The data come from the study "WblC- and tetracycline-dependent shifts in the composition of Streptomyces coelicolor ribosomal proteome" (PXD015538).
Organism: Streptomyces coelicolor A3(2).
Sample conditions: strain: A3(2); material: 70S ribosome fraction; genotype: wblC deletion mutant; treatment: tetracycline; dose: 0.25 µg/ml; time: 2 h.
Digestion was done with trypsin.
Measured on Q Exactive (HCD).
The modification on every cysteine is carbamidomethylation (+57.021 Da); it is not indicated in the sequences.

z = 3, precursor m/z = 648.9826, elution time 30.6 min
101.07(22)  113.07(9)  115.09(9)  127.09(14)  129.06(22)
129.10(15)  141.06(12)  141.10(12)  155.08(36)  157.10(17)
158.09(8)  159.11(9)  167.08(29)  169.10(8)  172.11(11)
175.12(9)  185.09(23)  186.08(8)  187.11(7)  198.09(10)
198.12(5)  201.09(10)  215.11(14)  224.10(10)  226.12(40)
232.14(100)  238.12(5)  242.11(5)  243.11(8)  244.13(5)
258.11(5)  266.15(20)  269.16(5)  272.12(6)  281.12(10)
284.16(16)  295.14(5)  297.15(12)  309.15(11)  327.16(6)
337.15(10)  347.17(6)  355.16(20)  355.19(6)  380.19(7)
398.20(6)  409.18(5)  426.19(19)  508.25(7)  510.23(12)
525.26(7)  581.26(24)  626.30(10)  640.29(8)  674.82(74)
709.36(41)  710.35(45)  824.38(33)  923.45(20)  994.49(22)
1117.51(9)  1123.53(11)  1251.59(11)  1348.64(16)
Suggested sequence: GAGGPSVAPGAEAVDKAYDGR (high, 99%)
Chemical formula: C82H129N25O30
Monoisotopic mass: 1943.9337 Da
Error: -4.0 ppm
Share of listed intensity explained: 85%
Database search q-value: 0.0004
Observed mass: 1943.926 Da
Order not fixed by the main ion series: G1-A2, P5-V7, G10-A11
Annotation: 101.07 a2, 127.09 internal GP-28, 129.06 b2, 141.10 internal AP-28, 155.08 internal GP, 157.10 internal PS-28, 158.09 a3, 159.11 internal SV-28, 167.08 internal PS-18, 169.10 internal AP, 175.12 y1, 185.09 internal PS, 186.08 b3, 187.11 internal SV, 201.09 internal AE, 215.11 y2-17, 224.10 internal GPS-18, 226.12 internal APG, 232.14 y2, 242.11 internal GPS, 243.11 b4, 244.13 internal DK, 258.11 internal GAE, 266.15 internal PSV-18, 272.12 internal AEA, 284.16 internal PSV, 297.15 internal APGA, 347.17 y3, 355.16 internal PGAE, 355.19 internal PSVA, 409.18 b6-18, 426.19 internal PGAEA, 508.25 b7-18, 510.23 y4, 525.26 internal PGAEAV, 581.26 y5, 626.30 y12^2+, 674.82 y13^2+, 709.36 y6, 710.35 y14^2+, 824.38 y7, 923.45 y8, 994.49 y9, 1123.53 y10, 1251.59 y12, 1348.64 y13